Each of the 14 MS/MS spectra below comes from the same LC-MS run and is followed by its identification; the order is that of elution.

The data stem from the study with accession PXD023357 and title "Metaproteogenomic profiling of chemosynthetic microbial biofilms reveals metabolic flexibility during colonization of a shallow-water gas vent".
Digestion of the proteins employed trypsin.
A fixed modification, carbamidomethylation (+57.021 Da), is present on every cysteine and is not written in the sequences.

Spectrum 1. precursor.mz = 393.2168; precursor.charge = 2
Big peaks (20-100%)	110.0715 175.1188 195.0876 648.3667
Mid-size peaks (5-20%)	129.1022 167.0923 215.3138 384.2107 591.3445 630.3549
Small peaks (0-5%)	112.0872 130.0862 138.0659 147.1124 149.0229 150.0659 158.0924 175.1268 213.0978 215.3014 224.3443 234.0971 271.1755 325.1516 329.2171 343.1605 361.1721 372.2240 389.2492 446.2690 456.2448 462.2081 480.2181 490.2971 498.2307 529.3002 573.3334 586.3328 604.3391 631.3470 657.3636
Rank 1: HGTTTIR
Est. probability: 0.99
PTMs: none | Explained intensity: 83% | Bond coverage: 6 of 6
Identified fragments:
* 110.0715 = imm H
* 112.0872 = imm R-NH3
* 158.0924 = y1-NH3
* 167.0923 = a2
* 175.1188 = y1
* 195.0876 = b2
* 271.1755 = y2-NH3
* 361.1721 = int(GTTT)
* 372.2240 = y3-NH3
* 384.2107 = p-H2O^2
* 389.2492 = y3
* 480.2181 = b5-H2O
* 490.2971 = y4
* 498.2307 = b5
* 573.3334 = y5-H2O
* 591.3445 = y5
* 630.3549 = y6-H2O
* 648.3667 = y6

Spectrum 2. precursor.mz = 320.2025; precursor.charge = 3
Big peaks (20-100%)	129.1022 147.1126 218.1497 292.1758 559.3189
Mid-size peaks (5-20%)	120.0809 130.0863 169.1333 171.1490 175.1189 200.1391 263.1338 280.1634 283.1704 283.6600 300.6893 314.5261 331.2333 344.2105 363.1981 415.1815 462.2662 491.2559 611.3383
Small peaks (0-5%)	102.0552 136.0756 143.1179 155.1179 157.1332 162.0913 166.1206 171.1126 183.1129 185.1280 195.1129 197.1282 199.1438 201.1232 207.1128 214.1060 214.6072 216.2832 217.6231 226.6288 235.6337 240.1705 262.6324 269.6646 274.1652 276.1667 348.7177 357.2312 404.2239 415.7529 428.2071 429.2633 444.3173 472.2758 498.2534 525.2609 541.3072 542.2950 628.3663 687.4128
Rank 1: KKEELLAK
Est. probability: 0.99
PTMs: none | Explained intensity: 42% | Bond coverage: 6 of 7
Identified fragments:
* 102.0552 = imm E
* 129.1022 = b2^2
* 130.0863 = y1-NH3
* 147.1126 = y1
* 166.1206 = y3^2
* 200.1391 = y2-H2O
* 201.1232 = y2-NH3
* 218.1497 = y2
* 240.1705 = b2-NH3
* 314.5261 = p-NH3^3
* 331.2333 = y3
* 415.7529 = y7^2
* 444.3173 = y4
* 498.2534 = b4-NH3
* 611.3383 = b5-NH3
* 628.3663 = b5

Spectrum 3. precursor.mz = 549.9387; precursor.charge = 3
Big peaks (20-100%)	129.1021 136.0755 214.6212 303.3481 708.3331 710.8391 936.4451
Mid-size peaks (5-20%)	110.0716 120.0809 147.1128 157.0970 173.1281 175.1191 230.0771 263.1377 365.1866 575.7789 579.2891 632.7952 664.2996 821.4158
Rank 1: AGVGVDNVDIEGCSKK
Est. probability: 0.90
PTMs: only the fixed ones | Explained intensity: 46% | Bond coverage: 7 of 15
Identified fragments:
* 129.1021 = y1-H2O
* 147.1128 = y1
* 579.2891 = y5
* 632.7952 = y11^2
* 708.3331 = y6
* 710.8391 = y13^2
* 821.4158 = y7
* 936.4451 = y8

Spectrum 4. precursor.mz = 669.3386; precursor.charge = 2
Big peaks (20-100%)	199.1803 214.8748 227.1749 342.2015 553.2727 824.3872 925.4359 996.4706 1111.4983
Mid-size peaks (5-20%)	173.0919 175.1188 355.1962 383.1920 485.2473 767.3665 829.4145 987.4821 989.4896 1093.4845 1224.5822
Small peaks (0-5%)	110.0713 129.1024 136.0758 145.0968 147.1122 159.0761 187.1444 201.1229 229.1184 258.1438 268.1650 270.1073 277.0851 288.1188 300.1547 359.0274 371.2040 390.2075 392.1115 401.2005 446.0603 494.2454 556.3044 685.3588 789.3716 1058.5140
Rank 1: ILDATGVDYNTR
Est. probability: 0.99
PTMs: none | Explained intensity: 80% | Bond coverage: 9 of 11
Identified fragments:
* 136.0758 = imm Y
* 145.0968 = int(AT-CO)
* 159.0761 = int(TG)
* 173.0919 = int(AT)
* 175.1188 = y1
* 199.1803 = a2
* 201.1229 = int(LD-CO)
* 227.1749 = b2
* 229.1184 = int(LD)
* 258.1438 = int(TGV)
* 270.1073 = int(DAT-H2O)
* 288.1188 = int(DAT)
* 300.1547 = int(LDA)
* 342.2015 = b3
* 390.2075 = y3
* 401.2005 = int(LDAT)
* 553.2727 = y4
* 767.3665 = y6
* 824.3872 = y7
* 925.4359 = y8
* 996.4706 = y9
* 1093.4845 = y10-H2O
* 1111.4983 = y10
* 1224.5822 = y11

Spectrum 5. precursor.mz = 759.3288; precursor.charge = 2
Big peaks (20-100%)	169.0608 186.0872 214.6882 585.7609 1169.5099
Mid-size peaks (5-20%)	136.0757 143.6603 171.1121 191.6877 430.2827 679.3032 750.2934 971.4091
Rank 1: GQYPTYEGSDWSK
Est. probability: 0.90
PTMs: none | Explained intensity: 58% | Bond coverage: 4 of 12
Identified fragments:
* 136.0757 = imm Y
* 169.0608 = b2-NH3
* 186.0872 = b2
* 679.3032 = y6
* 971.4091 = y8
* 1169.5099 = y10

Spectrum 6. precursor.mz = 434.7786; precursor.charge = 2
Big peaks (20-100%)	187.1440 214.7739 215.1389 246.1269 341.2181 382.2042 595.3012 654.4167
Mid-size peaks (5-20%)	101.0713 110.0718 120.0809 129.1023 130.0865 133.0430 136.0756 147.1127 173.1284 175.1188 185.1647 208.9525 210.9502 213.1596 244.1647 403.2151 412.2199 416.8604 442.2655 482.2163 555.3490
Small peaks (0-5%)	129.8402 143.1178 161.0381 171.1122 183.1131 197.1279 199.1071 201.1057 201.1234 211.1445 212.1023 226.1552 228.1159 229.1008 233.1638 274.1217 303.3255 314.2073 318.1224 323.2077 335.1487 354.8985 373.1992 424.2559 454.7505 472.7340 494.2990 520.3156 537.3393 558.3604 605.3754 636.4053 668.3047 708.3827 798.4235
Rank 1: TIVLTPPK
Est. probability: 0.99
PTMs: none | Explained intensity: 48% | Bond coverage: 6 of 7
Identified fragments:
* 129.1023 = y1-H2O
* 130.0865 = y1-NH3
* 147.1127 = y1
* 171.1122 = int(TP-CO)
* 185.1647 = int(IV-CO)
* 187.1440 = a2
* 197.1279 = b2-H2O
* 199.1071 = int(TP)
* 213.1596 = int(IV)
* 215.1389 = b2
* 226.1552 = y2-H2O
* 244.1647 = y2
* 314.2073 = b3
* 323.2077 = y3-H2O
* 341.2181 = y3
* 424.2559 = y4-H2O
* 442.2655 = y4
* 537.3393 = y5-H2O
* 555.3490 = y5
* 636.4053 = y6-H2O
* 654.4167 = y6

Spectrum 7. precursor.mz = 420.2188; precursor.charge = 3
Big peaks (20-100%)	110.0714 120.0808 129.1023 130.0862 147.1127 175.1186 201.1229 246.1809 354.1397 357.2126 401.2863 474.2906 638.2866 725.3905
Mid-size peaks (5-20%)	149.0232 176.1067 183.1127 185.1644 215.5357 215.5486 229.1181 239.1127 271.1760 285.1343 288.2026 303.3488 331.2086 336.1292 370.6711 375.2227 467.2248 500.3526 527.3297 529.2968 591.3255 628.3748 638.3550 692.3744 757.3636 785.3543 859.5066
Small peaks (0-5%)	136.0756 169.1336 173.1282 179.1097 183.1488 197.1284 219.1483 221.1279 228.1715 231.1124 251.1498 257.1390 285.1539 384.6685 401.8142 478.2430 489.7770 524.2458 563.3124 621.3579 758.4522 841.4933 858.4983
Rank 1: DTHIGNFVEVK
Est. probability: 0.99
PTMs: none | Explained intensity: 61% | Bond coverage: 8 of 10
Identified fragments:
* 110.0714 = imm H
* 120.0808 = imm F
* 129.1023 = y1-H2O
* 130.0862 = y1-NH3
* 147.1127 = y1
* 179.1097 = y3-H2O^2
* 201.1229 = int(VE-CO)
* 228.1715 = y2-H2O
* 229.1181 = int(VE)
* 239.1127 = int(TH)
* 246.1809 = y2
* 251.1498 = int(HI)
* 285.1539 = int(IGN)
* 336.1292 = b3-H2O
* 354.1397 = b3
* 357.2126 = y3-H2O
* 375.2227 = y3
* 384.6685 = b7-NH3^2
* 467.2248 = b4
* 474.2906 = y4
* 524.2458 = b5
* 621.3579 = y5
* 638.2866 = b6
* 757.3636 = a7
* 785.3543 = b7

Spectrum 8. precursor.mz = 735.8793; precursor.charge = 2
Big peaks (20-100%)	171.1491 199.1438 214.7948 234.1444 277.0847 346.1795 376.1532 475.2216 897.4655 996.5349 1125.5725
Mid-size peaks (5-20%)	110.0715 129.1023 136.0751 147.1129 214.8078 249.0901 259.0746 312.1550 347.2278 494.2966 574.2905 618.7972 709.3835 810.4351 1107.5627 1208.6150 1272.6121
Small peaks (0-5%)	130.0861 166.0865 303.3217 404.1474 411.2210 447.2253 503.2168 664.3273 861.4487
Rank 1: VVM[Oxidation]EVSTSQFLSK
Est. probability: 0.99
PTMs: oxidation on M3 | Explained intensity: 85% | Bond coverage: 10 of 12
Identified fragments:
* 129.1023 = y1-H2O
* 130.0861 = y1-NH3
* 147.1129 = y1
* 171.1491 = a2
* 199.1438 = b2
* 234.1444 = y2
* 249.0901 = int(M[Oxidation]E-CO)
* 259.0746 = int(M[Oxidation]E-H2O)
* 277.0847 = int(M[Oxidation]E)
* 346.1795 = b3
* 347.2278 = y3
* 376.1532 = int(VM[Oxidation]E)
* 411.2210 = b4-CH4SO
* 447.2253 = a4
* 475.2216 = b4
* 494.2966 = y4
* 574.2905 = b5
* 709.3835 = y6
* 810.4351 = y7
* 897.4655 = y8
* 996.5349 = y9
* 1107.5627 = y10-H2O
* 1125.5725 = y10
* 1208.6150 = y11-CH4SO
* 1272.6121 = y11

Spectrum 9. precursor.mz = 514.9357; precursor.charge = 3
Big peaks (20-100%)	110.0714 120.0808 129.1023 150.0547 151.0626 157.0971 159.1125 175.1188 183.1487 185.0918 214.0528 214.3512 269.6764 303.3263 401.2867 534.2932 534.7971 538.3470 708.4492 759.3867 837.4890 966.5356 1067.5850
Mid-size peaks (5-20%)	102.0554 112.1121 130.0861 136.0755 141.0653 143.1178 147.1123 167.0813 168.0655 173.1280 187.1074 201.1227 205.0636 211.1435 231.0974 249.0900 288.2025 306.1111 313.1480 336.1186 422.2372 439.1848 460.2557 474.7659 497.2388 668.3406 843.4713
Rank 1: TM[Oxidation]GAVTEEGLHLIR
Est. probability: 0.99
PTMs: oxidation on M2 | Explained intensity: 41% | Bond coverage: 10 of 13
Identified fragments:
* 102.0554 = imm E
* 110.0714 = imm H
* 175.1188 = y1
* 185.0918 = b2-CH4SO
* 249.0900 = b2
* 269.6764 = y4^2
* 288.2025 = y2
* 306.1111 = b3
* 313.1480 = b4-CH4SO
* 401.2867 = y3
* 474.7659 = y8-H2O^2
* 534.2932 = y9^2
* 534.7971 = y9^2 13C
* 538.3470 = y4
* 708.4492 = y6
* 837.4890 = y7
* 966.5356 = y8
* 1067.5850 = y9

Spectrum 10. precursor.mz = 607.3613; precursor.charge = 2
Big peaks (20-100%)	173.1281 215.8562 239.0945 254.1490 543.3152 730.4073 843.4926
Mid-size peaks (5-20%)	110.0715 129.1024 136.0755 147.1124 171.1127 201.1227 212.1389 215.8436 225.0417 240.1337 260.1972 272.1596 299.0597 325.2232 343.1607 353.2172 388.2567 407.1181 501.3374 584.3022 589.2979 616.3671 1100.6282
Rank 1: LGTVINDLQLK
Est. probability: 0.99
PTMs: none | Explained intensity: 60% | Bond coverage: 10 of 10
Identified fragments:
* 129.1024 = y1-H2O
* 147.1124 = y1
* 171.1127 = b2
* 173.1281 = int(TV-CO)
* 201.1227 = int(TV)
* 254.1490 = b3-H2O
* 260.1972 = y2
* 272.1596 = b3
* 343.1607 = int(IND)
* 353.2172 = b4-H2O
* 388.2567 = y3
* 501.3374 = y4
* 616.3671 = y5
* 730.4073 = y6
* 843.4926 = y7
* 1100.6282 = y10

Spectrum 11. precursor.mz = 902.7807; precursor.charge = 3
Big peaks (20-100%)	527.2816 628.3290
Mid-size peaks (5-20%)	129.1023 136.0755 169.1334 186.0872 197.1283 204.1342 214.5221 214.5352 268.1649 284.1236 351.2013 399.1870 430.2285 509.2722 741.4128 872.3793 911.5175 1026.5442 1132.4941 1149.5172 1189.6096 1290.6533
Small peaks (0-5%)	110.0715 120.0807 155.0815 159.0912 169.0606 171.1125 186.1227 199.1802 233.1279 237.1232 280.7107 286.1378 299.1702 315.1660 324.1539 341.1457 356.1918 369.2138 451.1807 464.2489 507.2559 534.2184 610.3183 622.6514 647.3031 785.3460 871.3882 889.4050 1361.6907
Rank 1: ANLGPADYSPYPVATYDGILTPPEGK
Est. probability: 0.99
PTMs: none | Explained intensity: 85% | Bond coverage: 15 of 25
Identified fragments:
* 129.1023 = y1-H2O
* 136.0755 = imm Y
* 155.0815 = int(GP)
* 169.0606 = b2-NH3
* 169.1334 = int(PV-CO)
* 171.1125 = int(LG)
* 186.0872 = b2
* 186.1227 = y2-H2O
* 197.1283 = int(PV)
* 204.1342 = y2
* 268.1649 = int(LGP)
* 284.1236 = int(PAD)
* 286.1378 = int(DGI)
* 299.1702 = b3
* 315.1660 = y3-H2O
* 324.1539 = int(PPE)
* 341.1457 = int(GPAD)
* 356.1918 = b4
* 369.2138 = int(PVAT)
* 430.2285 = y4
* 451.1807 = int(ATYD)
* 507.2559 = b6-NH3
* 509.2722 = y5-H2O
* 527.2816 = y5
* 534.2184 = int(PADYS)
* 610.3183 = y6-H2O
* 628.3290 = y6
* 647.3031 = int(PVATYD)
* 741.4128 = y7
* 785.3460 = b8-NH3
* 871.3882 = b9-H2O
* 872.3793 = b9-NH3
* 889.4050 = b9
* 911.5175 = y9
* 1026.5442 = y10
* 1132.4941 = b11-NH3
* 1149.5172 = b11
* 1189.6096 = y11
* 1290.6533 = y12
* 1361.6907 = y13

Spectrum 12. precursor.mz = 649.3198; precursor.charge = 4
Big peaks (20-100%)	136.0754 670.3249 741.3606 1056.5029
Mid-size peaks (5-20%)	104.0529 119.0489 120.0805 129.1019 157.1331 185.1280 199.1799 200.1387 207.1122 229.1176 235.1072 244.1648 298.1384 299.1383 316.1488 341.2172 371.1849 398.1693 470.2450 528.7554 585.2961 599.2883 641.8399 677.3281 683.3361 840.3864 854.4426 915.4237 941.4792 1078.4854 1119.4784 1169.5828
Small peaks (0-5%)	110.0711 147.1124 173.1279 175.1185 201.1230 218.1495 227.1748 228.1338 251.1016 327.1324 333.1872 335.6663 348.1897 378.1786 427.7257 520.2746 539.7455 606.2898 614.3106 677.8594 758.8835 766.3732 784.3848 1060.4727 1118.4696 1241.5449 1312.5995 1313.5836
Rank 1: KYIDYTMYYALLDSLAAEHSAR
Est. probability: 0.99
PTMs: none | Explained intensity: 83% | Bond coverage: 17 of 21
Identified fragments:
* 104.0529 = imm M
* 110.0711 = imm H
* 136.0754 = imm Y
* 157.1331 = int(AL-CO)
* 173.1279 = int(SL-CO)
* 175.1185 = y1
* 185.1280 = int(AL)
* 199.1799 = int(LL-CO)
* 201.1230 = int(SL)
* 207.1122 = int(YA-CO)
* 227.1748 = int(LL)
* 229.1176 = int(ID)
* 235.1072 = int(YA)
* 298.1384 = int(LDS-H2O)
* 299.1383 = int(YY-CO)
* 316.1488 = int(LDS)
* 327.1324 = int(YY)
* 333.1872 = y3
* 335.6663 = y6^2
* 348.1897 = int(YAL)
* 371.1849 = y7^2
* 398.1693 = int(YYA)
* 427.7257 = y8^2
* 470.2450 = y4
* 520.2746 = b4
* 528.7554 = y10^2
* 539.7455 = b8^2
* 585.2961 = y11^2
* 599.2883 = y5
* 641.8399 = y12^2
* 670.3249 = y6
* 683.3361 = b5
* 741.3606 = y7
* 758.8835 = y14^2
* 766.3732 = b6-H2O
* 784.3848 = b6
* 854.4426 = y8
* 915.4237 = b7
* 941.4792 = y9
* 1056.5029 = y10
* 1060.4727 = b8-H2O
* 1078.4854 = b8
* 1169.5828 = y11
* 1241.5449 = b9
* 1312.5995 = b10

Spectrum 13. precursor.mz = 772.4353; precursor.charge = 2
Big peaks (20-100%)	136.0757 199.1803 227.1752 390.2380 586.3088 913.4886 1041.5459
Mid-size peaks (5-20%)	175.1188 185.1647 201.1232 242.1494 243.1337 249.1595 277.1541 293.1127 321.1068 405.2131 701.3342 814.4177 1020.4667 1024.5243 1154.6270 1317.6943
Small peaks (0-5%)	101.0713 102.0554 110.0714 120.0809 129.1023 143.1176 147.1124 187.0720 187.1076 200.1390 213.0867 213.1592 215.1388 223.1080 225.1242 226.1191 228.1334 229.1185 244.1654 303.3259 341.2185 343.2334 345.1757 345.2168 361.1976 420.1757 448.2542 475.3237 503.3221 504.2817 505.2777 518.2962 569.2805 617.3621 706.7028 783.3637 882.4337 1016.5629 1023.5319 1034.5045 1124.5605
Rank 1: ILYLQVLDPQWR
Est. probability: 0.99
PTMs: none | Explained intensity: 80% | Bond coverage: 9 of 11
Identified fragments:
* 101.0713 = imm Q
* 136.0757 = imm Y
* 175.1188 = y1
* 185.1647 = int(VL-CO)
* 199.1803 = a2
* 200.1390 = int(QV-CO)
* 201.1232 = int(LD-CO)
* 213.0867 = int(DP)
* 213.1592 = int(VL)
* 226.1191 = int(PQ)
* 227.1752 = b2
* 228.1334 = int(QV)
* 229.1185 = int(LD)
* 242.1494 = int(LQ)
* 249.1595 = int(LY-CO)
* 277.1541 = int(LY)
* 341.2185 = int(LQV)
* 361.1976 = y2
* 390.2380 = b3
* 405.2131 = int(YLQ)
* 475.3237 = a4
* 503.3221 = b4
* 504.2817 = int(YLQV)
* 518.2962 = int(LYLQ)
* 569.2805 = y4-NH3
* 586.3088 = y4
* 701.3342 = y5
* 814.4177 = y6
* 913.4886 = y7
* 1023.5319 = y8-H2O
* 1024.5243 = y8-NH3
* 1041.5459 = y8
* 1154.6270 = y9
* 1317.6943 = y10

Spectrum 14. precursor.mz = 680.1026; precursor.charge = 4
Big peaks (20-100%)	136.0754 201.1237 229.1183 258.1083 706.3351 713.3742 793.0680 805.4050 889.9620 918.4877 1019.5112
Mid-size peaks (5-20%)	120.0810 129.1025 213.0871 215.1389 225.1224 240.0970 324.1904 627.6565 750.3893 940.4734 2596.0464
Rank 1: [Gln->pyro-Glu]-QLVEQVSATLKDFDIEIVEQHHR
Est. probability: 0.90
PTMs: cyclisation to pyroglutamate on the N-terminus | Explained intensity: 57% | Bond coverage: 8 of 22
Identified fragments:
* 120.0810 = imm F
* 201.1237 = int(VE-CO)
* 215.1389 = int(TL)
* 225.1224 = b2
* 229.1183 = int(VE)
* 240.0970 = int(EQ-H2O)
* 258.1083 = int(EQ)
* 324.1904 = b3
* 706.3351 = y5
* 805.4050 = y6
* 889.9620 = y14^2
* 918.4877 = y7
* 940.4734 = y15^2
* 1019.5112 = y17^2